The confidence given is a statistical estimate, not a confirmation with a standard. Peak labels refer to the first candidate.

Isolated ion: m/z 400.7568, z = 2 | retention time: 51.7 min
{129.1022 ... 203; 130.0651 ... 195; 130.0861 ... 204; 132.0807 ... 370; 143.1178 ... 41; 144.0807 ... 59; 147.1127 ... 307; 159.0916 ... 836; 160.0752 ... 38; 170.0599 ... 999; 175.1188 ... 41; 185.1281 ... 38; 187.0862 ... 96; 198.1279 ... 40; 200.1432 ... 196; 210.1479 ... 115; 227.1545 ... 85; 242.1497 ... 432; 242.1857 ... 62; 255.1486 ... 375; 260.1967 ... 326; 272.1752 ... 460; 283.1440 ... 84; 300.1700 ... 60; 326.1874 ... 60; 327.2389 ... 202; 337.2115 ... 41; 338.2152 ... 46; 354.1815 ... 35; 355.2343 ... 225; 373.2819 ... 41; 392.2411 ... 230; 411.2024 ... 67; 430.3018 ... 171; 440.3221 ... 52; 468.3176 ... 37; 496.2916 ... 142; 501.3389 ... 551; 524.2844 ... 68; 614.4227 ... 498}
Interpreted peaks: [(129.1022, "y1-H2O"), (130.0861, "y1-NH3"), (147.1127, "y1"), (159.0916, "imm. W"), (185.1281, "LA internal"), (242.1497, "LAG internal"), (242.1857, "y2-H2O"), (260.1967, "y2"), (272.1752, "a2"), (300.1700, "b2"), (355.2343, "LAGL internal"), (373.2819, "y3"), (392.2411, "p-NH3^2"), (430.3018, "y4"), (501.3389, "y5"), (614.4227, "y6")]
Call: WLAGLLK
Chance of being right: 99%
PTMs: none | Formula: C40H65N9O8 | Calculated monoisotopic mass: 799.4956 Da | Mass error: +4.3 ppm | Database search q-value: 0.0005 | From protein: Lengsin (LGSN, Q5TDP6) | Organism: Homo sapiens | Order taken from the database: none

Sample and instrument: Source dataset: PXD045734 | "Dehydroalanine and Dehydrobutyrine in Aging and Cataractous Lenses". Biological source: Homo sapiens. The study quantifies dehydroalanine and dehydrobutyrine modifications on human lens proteins as a function of donor age and age-related nuclear cataract. Lenses from donors of different age groups, with or without cataract, were dissected into regions and fractionated by solubility before label-free proteomics. Experimental condition: material: lens fiber cells; extract: urea-insoluble fraction; lens region: outer nucleus. The digesting enzyme was trypsin. Data were collected with HCD fragmentation on Q Exactive.